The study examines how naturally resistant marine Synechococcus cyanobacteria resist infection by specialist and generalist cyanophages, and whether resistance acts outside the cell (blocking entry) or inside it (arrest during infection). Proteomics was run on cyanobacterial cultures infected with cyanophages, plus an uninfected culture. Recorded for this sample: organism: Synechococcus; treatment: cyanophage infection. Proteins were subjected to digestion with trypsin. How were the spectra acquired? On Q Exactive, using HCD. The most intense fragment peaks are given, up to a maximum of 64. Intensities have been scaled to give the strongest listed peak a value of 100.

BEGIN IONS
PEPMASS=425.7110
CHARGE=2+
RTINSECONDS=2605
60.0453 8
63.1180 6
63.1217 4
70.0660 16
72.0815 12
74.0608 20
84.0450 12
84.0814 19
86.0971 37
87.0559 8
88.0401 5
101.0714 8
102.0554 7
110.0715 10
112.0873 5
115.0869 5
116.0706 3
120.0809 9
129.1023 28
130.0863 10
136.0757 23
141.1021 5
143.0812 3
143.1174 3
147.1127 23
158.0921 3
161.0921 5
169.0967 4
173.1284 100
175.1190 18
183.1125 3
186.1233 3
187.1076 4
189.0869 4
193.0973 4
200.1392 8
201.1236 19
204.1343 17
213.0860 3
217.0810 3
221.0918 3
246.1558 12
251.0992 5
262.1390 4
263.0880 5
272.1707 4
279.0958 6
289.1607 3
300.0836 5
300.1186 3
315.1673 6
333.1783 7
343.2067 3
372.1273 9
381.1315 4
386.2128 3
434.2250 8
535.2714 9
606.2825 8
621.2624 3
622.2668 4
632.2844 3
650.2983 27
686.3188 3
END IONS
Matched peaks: y1 147.1127; y2 333.1783; y3 434.2250; y4 535.2714; y5 650.2983; b2 201.1236; y1-H2O 129.1023; y1-NH3 130.0863; y2-H2O 315.1673; y5-H2O 632.2844; b2-H2O 183.1125; a1 60.0453; a2 173.1284; internal DT-CO 189.0869; internal DT 217.0810; imm. T 74.0608; imm. K-NH3 84.0814; imm. L/I 86.0971; imm. D 88.0401
Assignment: SLDTTE(+57.02)K - more likely than not, 70% / SLDTTEK(+57.02) - less likely, 5%
Observed mass: 849.407 Da